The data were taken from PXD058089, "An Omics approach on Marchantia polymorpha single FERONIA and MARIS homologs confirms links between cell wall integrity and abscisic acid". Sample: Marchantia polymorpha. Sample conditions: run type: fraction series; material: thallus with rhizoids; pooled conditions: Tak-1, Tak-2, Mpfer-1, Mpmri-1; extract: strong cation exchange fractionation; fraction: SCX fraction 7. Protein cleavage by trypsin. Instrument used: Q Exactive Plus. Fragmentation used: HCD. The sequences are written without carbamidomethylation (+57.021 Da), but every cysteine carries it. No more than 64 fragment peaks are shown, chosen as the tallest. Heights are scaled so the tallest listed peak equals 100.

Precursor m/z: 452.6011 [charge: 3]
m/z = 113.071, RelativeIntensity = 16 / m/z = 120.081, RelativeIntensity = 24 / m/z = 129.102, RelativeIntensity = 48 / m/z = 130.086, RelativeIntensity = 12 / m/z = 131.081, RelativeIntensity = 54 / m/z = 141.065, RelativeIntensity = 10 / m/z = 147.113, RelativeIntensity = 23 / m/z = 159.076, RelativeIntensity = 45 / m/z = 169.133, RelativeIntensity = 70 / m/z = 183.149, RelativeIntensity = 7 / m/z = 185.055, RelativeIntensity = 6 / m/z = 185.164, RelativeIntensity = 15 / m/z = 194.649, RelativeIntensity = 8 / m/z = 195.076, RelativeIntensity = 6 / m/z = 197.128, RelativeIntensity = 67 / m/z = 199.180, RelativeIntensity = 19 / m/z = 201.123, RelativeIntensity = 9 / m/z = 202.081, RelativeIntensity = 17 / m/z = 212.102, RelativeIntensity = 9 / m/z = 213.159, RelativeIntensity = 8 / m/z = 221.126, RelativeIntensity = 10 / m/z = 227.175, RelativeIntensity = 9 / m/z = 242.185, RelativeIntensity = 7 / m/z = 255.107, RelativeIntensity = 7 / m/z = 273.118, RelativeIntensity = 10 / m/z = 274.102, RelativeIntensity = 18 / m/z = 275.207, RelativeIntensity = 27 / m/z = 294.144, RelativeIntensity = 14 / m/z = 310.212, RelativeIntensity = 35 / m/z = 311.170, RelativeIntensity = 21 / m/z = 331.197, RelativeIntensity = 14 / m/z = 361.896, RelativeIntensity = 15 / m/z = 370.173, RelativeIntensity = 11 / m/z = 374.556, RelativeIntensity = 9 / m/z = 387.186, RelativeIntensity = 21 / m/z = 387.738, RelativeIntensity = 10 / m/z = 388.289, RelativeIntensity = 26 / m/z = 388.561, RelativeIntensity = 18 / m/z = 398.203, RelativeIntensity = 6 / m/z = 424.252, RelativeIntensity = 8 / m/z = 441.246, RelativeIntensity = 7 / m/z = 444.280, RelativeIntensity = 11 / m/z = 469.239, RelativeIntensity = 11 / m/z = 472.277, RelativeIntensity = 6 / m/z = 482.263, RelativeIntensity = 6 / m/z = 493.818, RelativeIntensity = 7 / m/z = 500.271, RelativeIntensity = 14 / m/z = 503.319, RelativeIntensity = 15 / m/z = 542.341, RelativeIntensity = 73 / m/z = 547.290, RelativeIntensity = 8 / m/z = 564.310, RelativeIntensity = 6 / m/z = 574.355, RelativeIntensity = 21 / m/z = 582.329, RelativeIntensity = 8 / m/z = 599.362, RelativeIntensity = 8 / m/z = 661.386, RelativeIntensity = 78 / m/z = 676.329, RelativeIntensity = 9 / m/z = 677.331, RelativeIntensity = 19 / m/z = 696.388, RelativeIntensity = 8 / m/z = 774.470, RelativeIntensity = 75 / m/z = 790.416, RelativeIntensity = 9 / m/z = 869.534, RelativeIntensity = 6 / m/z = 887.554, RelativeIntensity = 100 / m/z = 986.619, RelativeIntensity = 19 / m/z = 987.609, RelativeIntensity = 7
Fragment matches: 147.113 [y1]; 275.207 [y2]; 388.289 [y3]; 194.649 [y3 2+]; 503.319 [y4]; 574.355 [y5]; 661.386 [y6]; 331.197 [y6 2+]; 774.470 [y7]; 387.738 [y7 2+]; 887.554 [y8]; 444.280 [y8 2+]; 986.619 [y9]; 493.818 [y9 2+]; 542.341 [y10 2+]; 361.896 [y10 3+]; 599.362 [y11 2+]; 159.076 [b2]; 273.118 [b3]; 370.173 [b4]; 469.239 [b5]; 582.329 [b6]; 129.102 [y1-H2O]; 130.086 [y1-NH3]; 141.065 [b2-H2O]; 255.107 [b3-H2O]; 564.310 [b6-H2O]; 131.081 [a2]; 441.246 [a5]; 169.133 [internal PV-CO]; 185.164 [internal VL-CO]; 197.128 [internal PV]; 199.180 [internal LL-CO]; 201.123 [internal LS]; 202.081 [internal SN]; 212.102 [internal NP]; 213.159 [internal VL]; 227.175 [internal LL]; 242.185 [internal IK]; 274.102 [internal SAD]; 310.212 [internal PVL]; 311.170 [internal NPV]; 387.186 [internal LSAD]; 398.203 [internal SNPV]; 424.252 [internal NPVL]
Peptide call: ASNPVLLSADIKK
Match confidence: confident, 99%
Mods: none; Chemical formula: C60H106N16O19; Precursor mass error: -0.4 ppm; Cleavages seen: 11 of 12; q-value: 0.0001; Source protein: Uncharacterized protein (AXG93_209s1180, A0A176VHK3); Location: 757-769; Protein's organism: Marchantia polymorpha; Observed mass: 1354.781 Da; Residues whose order the peaks leave open: A1-S2